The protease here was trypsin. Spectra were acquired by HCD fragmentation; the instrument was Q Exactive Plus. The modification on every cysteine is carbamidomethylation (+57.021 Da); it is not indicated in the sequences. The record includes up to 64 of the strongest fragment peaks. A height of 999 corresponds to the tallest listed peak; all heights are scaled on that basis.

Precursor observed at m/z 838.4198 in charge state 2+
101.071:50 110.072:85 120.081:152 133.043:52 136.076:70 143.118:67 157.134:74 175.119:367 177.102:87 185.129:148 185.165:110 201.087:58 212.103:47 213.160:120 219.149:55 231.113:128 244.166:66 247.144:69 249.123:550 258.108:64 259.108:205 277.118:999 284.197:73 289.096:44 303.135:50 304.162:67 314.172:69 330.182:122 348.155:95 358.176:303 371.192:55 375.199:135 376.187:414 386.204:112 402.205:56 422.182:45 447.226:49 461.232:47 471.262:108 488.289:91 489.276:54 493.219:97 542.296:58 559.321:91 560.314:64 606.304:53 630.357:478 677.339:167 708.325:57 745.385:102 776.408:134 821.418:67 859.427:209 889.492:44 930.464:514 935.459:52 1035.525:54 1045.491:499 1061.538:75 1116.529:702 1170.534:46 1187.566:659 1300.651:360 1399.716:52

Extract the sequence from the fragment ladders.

The precursor, m/z 838.4198 with charge state 2+, has neutral mass 1674.825 Da.

y series read C-terminus first; origin at water plus a proton (19.018):
y1 175.119: +156.101 = R
y2 304.162: +129.043 = E
y3 375.199: +71.037 = A
y5 559.321: +184.122 = maybe A + L/I; order not shown
y6 630.357: +71.036 = A
y7 745.385: +115.028 = D
y8 859.427: +114.042 = N
y9 930.464: +71.037 = A
y10 1045.491: +115.027 = D
y11 1116.529: +71.038 = A
y12 1187.566: +71.037 = A
y13 1300.651: +113.085 = L/I
y14 1399.716: +99.065 = V
MH+ minus the last y ion: 276.12 = maybe E + F; order not shown

From the N-terminus, the b series, with one proton (1.007) as its origin:
b2 277.118: +276.111 = maybe E + F; order not shown
b3 376.187: +99.069 = V
b4 489.276: +113.089 = L/I
b5 560.314: +71.038 = A

These singly charged ions give only part of the sequence: (276.111 Da)VLAADANDA(184.122 Da)AER. L = Leu or Ile.

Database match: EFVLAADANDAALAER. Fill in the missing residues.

276.111 Da is EF, whose residues add up to 276.111.
184.122 Da is AL, whose residues add up to 184.121.
The peptide's calculated mass is 1674.821 Da.

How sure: 99%
Marked peaks: 175.119 (y1); 304.162 (y2); 375.199 (y3); 559.321 (y5); 630.357 (y6); 745.385 (y7); 859.427 (y8); 930.464 (y9); 1045.491 (y10); 1116.529 (y11); 1187.566 (y12); 1300.651 (y13); 1399.716 (y14); 277.118 (b2); 376.187 (b3); 489.276 (b4); 560.314 (b5); 259.108 (b2-H2O); 358.176 (b3-H2O); 471.262 (b4-H2O); 542.296 (b5-H2O); 1170.534 (b12-H2O); 249.123 (a2); 157.134 (int(LA-CO)); 185.129 (int(LA)); 185.165 (int(VL-CO)); 201.087 (int(AE)); 213.160 (int(VL)); 219.149 (int(FV-CO)); 247.144 (int(FV)); 258.108 (int(AAD)); 284.197 (int(VLA)); 314.172 (int(LAE)); 371.192 (int(LAAD)); 120.081 (imm(F))